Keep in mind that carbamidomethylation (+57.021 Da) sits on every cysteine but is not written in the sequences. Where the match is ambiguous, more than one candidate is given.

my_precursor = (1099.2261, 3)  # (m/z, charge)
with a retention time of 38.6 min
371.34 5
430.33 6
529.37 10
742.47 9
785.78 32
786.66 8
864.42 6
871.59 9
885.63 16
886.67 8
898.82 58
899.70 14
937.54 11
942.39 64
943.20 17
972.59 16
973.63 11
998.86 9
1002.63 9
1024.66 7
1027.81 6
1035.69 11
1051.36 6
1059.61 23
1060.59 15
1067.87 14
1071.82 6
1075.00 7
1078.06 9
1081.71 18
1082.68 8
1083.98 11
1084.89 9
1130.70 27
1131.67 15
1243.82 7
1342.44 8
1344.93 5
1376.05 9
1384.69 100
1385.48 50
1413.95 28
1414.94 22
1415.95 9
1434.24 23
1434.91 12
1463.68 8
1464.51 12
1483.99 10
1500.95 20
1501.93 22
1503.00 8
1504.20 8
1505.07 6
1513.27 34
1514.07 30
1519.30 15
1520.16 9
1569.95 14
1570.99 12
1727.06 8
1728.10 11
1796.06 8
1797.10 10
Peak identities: 371.34 -> y3 | 430.33 -> b4 | 529.37 -> b5 | 742.47 -> y6 | 785.78 -> y14++ | 864.42 -> b16++ | 871.59 -> y7 | 898.82 -> y16++ | 942.39 -> y17++ | 972.59 -> y8 | 973.63 -> y8 iso1 | 998.86 -> y18++ | 1059.61 -> y9 | 1060.59 -> y9 iso1 | 1083.98 -> b20++ | 1130.70 -> y10 | 1131.67 -> y10 iso1 | 1243.82 -> y11 | 1344.93 -> y12 | 1384.69 -> y25++ | 1413.95 -> b13 | 1414.94 -> b13 iso1 | 1463.68 -> b27++ | 1500.95 -> b14 | 1501.93 -> b14 iso1 | 1569.95 -> y14 | 1570.99 -> y14 iso1 | 1727.06 -> b16 | 1728.10 -> b16 iso1 | 1796.06 -> y16 | 1797.10 -> y16 iso1
Rank 1: MQAVVPLNKM[+15.9949]TAISPEPQTLASTEQNEVPR
How sure: 0.98
Modifications: oxidation on M10
Formula: C140H235N39O48S2
Calculated monoisotopic mass: 3294.6588 Da
Share of listed intensity explained: 59%
Bonds covered: 14 of 29
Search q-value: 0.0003
Precursor neutral mass: 3294.656 Da
Order not shown by the fragments: M1-V4, P6-A12, P15-E16, P17-Q18, Q25-E27, V28-R30

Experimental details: Conditions of this sample: run type: standard; material: synthetic tryptic peptide pool. Instrument: Orbitrap Fusion ETD (fragmentation by CID). Fragment masses are of low resolution, good to about 0.5 m/z. The peptides are synthetic standards.